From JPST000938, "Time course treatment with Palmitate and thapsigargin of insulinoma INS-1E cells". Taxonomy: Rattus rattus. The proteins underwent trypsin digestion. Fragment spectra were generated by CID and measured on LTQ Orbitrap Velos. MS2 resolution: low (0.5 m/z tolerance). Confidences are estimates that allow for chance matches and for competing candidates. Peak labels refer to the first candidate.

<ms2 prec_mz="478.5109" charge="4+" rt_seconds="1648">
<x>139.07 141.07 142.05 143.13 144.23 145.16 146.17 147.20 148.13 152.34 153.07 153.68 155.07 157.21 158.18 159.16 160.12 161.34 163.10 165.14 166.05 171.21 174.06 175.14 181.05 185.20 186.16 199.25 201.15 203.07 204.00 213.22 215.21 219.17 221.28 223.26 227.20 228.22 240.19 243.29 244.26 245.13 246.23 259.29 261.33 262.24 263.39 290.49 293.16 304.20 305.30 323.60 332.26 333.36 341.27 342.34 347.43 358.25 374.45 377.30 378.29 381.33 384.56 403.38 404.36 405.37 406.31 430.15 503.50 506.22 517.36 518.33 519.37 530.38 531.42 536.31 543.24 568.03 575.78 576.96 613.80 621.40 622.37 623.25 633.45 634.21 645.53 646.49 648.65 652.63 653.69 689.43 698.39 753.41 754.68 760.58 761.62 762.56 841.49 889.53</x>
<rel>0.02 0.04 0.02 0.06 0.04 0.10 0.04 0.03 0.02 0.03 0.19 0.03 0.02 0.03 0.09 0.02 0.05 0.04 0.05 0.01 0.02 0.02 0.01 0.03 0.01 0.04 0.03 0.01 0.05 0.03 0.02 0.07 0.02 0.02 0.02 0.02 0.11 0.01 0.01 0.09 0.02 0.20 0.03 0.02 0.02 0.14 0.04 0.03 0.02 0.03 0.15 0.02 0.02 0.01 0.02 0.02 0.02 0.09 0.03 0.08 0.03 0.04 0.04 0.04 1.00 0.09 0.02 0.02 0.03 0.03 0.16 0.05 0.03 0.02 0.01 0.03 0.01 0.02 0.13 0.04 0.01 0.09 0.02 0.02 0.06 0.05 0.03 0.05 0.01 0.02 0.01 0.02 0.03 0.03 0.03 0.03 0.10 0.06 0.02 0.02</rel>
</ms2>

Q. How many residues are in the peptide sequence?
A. The peptide is 11 residues long.

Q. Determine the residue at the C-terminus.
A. Arginine, R.

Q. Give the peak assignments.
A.
- y(1) +R, 175.14
- y(2) +S, 262.24
- y(3) +D, 377.30
- y(4) +E, 506.22
- y(5) +D, 621.40
- y(7)++ +PK[+304.2054], 575.78
- y(8)++ +D, 633.45
- b(1) +[+304.2054]-V, 404.36
- b(2) +I, 517.36
- b(3) +E, 646.49
- b(4) +D, 761.62
- y(1)-NH3, 158.18
- y(2)-NH3, 245.13
- y(3) M+1, 378.29
- b(1) M+1, 405.37
- b(2) M+1, 518.33
- y(5) M+1, 622.37
- b(4) M+1, 762.56

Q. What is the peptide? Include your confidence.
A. [+304.2054]-VIEDPK[+304.2054]DEDSR
Certainty: near certain, 99%

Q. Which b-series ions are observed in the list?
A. b1, b2, b3 and b4.

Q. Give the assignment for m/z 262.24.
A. m/z 262.24 is due to y(2), that is, the last 2 residues (SR), charge 1+.

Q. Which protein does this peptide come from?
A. tRNA (guanine(37)-N1)-methyltransferase (Trmt5, A6HC55, Rattus norvegicus), residues 118 to 128.

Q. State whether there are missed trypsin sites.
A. 1 found, after K6.